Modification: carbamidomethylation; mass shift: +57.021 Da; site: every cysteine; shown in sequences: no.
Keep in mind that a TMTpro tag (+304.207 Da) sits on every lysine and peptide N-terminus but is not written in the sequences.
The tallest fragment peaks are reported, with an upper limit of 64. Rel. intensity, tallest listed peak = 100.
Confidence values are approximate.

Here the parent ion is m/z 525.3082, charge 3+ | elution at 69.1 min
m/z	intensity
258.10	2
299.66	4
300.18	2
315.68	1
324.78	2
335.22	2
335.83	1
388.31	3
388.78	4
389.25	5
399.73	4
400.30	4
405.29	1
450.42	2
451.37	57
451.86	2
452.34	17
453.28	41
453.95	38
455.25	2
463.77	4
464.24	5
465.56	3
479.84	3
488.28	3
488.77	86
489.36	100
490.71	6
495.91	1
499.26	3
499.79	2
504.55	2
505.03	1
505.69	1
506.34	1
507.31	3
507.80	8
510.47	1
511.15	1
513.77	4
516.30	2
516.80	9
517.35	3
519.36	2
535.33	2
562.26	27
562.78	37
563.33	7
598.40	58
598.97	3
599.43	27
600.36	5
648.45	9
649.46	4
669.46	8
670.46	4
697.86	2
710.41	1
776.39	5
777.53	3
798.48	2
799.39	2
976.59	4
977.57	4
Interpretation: ETIQEAFK [0.99]
Explained intensity: 51%
Cleavages seen: 5 of 7
Taxon: Streptomyces formicae
Residues whose order the peaks leave open: E1-I3
Fragment ions: 388.78 = b_4²⁺; 399.73 = y_4²⁺; 451.37 = y_1; 453.28 = b_5²⁺; 463.77 = y_5²⁺; 479.84 = b_6-H2O²⁺; 488.77 = b_6²⁺; 507.31 = a_2; 517.35 = b_2-H2O; 562.78 = b_7²⁺; 598.40 = y_2; 648.45 = b_3; 649.46 = b_3 isotope; 669.46 = y_3; 670.46 = y_3 isotope; 776.39 = b_4; 777.53 = b_4 isotope; 798.48 = y_4; 976.59 = b_6

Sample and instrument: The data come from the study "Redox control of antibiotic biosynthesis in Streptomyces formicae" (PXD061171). Derived from Streptomyces formicae. Sample conditions: material: whole-cell biomass; medium: SFM agar; time: 5 days growth. Proteins were digested with trypsin. Recorded with CID fragmentation (instrument: Orbitrap Eclipse). MS2 resolution: low (0.5 m/z tolerance).